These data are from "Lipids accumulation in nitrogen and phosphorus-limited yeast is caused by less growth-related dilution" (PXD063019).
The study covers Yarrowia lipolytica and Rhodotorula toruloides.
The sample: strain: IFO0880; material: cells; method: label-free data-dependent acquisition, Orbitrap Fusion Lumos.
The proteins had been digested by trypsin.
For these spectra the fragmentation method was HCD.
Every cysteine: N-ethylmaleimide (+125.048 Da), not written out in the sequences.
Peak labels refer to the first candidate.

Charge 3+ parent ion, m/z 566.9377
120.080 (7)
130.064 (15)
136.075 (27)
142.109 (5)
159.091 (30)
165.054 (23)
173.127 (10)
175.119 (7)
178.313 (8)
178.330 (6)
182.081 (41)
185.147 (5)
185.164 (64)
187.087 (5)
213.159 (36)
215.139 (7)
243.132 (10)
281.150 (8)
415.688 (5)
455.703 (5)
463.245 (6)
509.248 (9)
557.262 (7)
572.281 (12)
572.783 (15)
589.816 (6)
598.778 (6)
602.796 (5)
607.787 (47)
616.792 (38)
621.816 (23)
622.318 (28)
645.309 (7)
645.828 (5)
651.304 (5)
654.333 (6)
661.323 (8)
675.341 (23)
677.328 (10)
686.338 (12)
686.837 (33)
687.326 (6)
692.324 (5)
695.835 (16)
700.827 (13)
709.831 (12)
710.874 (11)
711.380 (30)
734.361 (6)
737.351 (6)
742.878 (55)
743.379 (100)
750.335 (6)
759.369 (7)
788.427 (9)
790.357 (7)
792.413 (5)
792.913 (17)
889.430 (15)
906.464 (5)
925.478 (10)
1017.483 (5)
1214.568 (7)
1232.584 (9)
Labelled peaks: [(182.081, "y1 +Y"), (281.150, "y2 +V"), (790.357, "b6"), (889.430, "b7 +V"), (1017.483, "b8 +Q"), (509.248, "b8^2+"), (1232.584, "b10 +NT"), (616.792, "b10^2+"), (709.831, "b11^2+ +W"), (759.369, "b12^2+ +V"), (557.262, "b9-H2O^2+"), (1214.568, "b10-H2O"), (607.787, "b10-H2O^2+"), (700.827, "b11-H2O^2+"), (136.075, "immonium Y"), (159.091, "immonium W")]
Ranking:
- ESWHHLVQNTWVY [99%]
Modifications: none | Molecular formula: C80H107N21O21 | Calculated mass: 1697.7950 Da | Intensity explained: 28% | Backbone bonds with an ion: 6 of 12 | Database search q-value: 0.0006 | Precursor neutral mass: 1697.791 Da | Residues whose order the peaks leave open: E1-L6, N9-T10